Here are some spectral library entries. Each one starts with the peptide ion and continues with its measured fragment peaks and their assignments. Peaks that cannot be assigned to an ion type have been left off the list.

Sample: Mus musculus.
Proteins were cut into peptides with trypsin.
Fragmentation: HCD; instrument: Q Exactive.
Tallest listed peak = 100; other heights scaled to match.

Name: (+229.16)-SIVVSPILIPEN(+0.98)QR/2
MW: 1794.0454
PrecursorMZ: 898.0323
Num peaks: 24
112.087 4 immonium R-NH3
157.109 5 y1-H2O
158.092 4 y1-NH3
175.119 14 y1
211.144 3 PI internal
227.103 2 PE internal
230.170 23 cleaved tag
285.167 7 y2-H2O
286.151 14 y2-NH3
289.207 7 a1
303.178 100 y2
317.202 22 b1
402.291 10 a2
412.277 3 b2-H2O
418.205 4 y3
430.287 26 b2
501.361 5 a3
529.355 29 b3
628.424 19 b4
644.301 3 y5
697.446 4 b5-H2O
715.456 17 b5
925.592 7 b7
1038.678 5 b8
Probability: 0.99

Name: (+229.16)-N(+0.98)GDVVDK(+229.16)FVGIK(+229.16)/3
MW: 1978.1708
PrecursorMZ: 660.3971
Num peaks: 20
120.081 7 immonium F
230.170 90 cleaved tag
345.197 100 b1
376.276 39 y1
489.360 7 y2
505.334 4 K(+229.16)F internal
517.246 27 b3
546.382 32 y3
575.392 46 y6++
594.337 4 b7++
616.316 7 b4
632.907 5 y7++
645.449 14 y4
667.874 5 b8++
668.372 6 b8++ isotope
731.973 13 y9++
745.918 6 b10++
792.520 8 y5
817.998 19 y11++
830.410 20 b6
Probability: 0.99

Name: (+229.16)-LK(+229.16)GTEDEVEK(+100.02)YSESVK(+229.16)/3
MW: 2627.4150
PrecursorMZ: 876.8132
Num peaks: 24
136.076 8 immonium Y
230.170 58 cleaved tag
315.260 5 a1
343.254 7 b1
350.760 4 b2++
376.276 72 y1
475.344 24 y2
494.316 13 b5++
551.829 100 b6++
562.377 54 y3
616.350 74 b7++
665.885 23 b8++
673.408 8 y4-H2O
691.419 21 y4
700.512 6 b2
730.406 35 b9++
778.451 51 y5
844.462 21 b10++
941.515 35 y6
1102.652 14 b6
1169.624 6 y7
1231.694 9 b7
1330.768 6 b8
1459.807 10 b9
Probability: 0.90

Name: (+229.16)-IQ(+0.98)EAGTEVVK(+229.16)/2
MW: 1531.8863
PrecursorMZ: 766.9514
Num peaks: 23
230.170 100 cleaved tag
315.260 21 a1
343.255 20 b1
376.276 43 y1
444.302 6 a2
472.297 23 b2
475.345 17 y2
573.347 7 a3
574.414 12 y3
601.340 22 b3
644.380 2 a4
672.377 8 b4
703.456 3 y4
729.397 5 b5
757.942 3 p-H2O++
758.446 5 p-H2O++ isotope
830.447 4 b6
861.525 9 y6
932.565 6 y7
941.476 2 b7-H2O
959.489 17 b7
1058.557 10 b8
1190.643 3 y9
Probability: 0.99

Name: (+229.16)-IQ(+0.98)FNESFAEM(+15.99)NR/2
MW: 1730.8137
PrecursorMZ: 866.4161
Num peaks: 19
120.081 15 immonium F
158.092 6 y1-NH3
175.119 19 y1
230.170 100 cleaved tag
272.136 5 y2-NH3
315.260 17 a1
343.254 20 b1
372.200 9 y3-CH4SO
444.302 8 a2
472.298 22 b2
619.366 8 b3
733.411 7 b4
806.381 8 y7-CH4SO
834.414 37 p-CH4SO++
862.450 10 b5
931.475 7 b6-H2O
949.482 6 b6
1196.531 6 y10-CH4SO
1325.571 5 y11-CH4SO
Probability: 0.99